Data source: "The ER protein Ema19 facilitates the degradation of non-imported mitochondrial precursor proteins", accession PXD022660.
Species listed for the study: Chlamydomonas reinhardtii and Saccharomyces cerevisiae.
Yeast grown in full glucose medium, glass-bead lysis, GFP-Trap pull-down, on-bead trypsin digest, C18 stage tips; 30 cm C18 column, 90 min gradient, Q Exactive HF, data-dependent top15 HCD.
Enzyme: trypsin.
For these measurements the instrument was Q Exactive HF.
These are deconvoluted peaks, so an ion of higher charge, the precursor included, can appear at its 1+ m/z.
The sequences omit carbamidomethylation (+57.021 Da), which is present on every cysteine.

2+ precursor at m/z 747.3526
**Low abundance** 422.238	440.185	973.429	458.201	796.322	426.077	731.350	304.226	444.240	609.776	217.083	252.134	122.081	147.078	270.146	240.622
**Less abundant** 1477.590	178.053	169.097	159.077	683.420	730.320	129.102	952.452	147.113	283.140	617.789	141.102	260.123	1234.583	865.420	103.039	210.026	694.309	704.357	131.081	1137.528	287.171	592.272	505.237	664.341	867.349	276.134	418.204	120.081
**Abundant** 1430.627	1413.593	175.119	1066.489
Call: SATPANSSNGANFQK
Confidence in the match: very high, 99%
PTMs: none
Precursor error: +0.0 ppm
Explained intensity: 29%
Bond coverage: 9 of 14
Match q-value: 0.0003
Precursor neutral mass: 1492.691 Da
Residues whose order the peaks leave open: S1-A2, S8-N9, G10-N12, F13-Q14
Peaks accounted for: imm. F 120.081, y_1-H2O 129.102, a_2 131.081, y_1 147.113, b_2 159.077, int(ATP-H2O) 252.134, b_3 260.123, int(ATP) 270.146, int(PAN) 283.140, y_3 422.238, y_12++ 617.789, y_6 664.341, y_8 865.420, y_9 952.452, y_10 1066.489, y_11 1137.528, y_12 1234.583